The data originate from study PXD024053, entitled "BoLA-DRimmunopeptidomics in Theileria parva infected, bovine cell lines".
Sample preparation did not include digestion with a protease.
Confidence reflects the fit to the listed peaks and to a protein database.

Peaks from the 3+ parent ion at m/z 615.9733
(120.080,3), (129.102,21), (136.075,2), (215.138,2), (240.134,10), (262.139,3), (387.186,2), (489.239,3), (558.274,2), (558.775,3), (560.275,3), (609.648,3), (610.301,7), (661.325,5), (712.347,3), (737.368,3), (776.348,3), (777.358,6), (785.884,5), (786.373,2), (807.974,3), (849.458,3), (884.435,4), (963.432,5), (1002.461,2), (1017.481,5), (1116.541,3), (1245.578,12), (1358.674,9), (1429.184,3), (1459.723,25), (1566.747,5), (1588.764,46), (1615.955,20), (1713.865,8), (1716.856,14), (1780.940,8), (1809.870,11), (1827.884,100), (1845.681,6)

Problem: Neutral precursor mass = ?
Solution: (m/z − 1.00728) × 3 = 1844.898 Da.

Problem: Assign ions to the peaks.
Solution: 120.08 (imm F), 215.14 (TI internal), 240.13 (b_2-H2O), 262.14 (y_2), 387.19 (b_3), 558.78 (y_9^2+), 610.30 (precursor-NH3^3+), 712.35 (b_6-H2O), 785.88 (y_13-H2O^2+), 786.37 (y_13-NH3^2+), 1017.48 (y_8), 1116.54 (y_9), 1358.67 (y_11), 1459.72 (y_12), 1566.75 (b_13-H2O), 1588.76 (y_13), 1716.86 (y_14)

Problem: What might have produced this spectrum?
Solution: EKETIEVFMRSSFKD
Confidence in the match: 0.99
Other contenders: none
Probably mixed in: ELHKFLIWDTAGQER/3 at m/z 614.99, with 489.24 (y_4), 560.28 (y_5), 661.33 (y_6), 776.35 (y_7)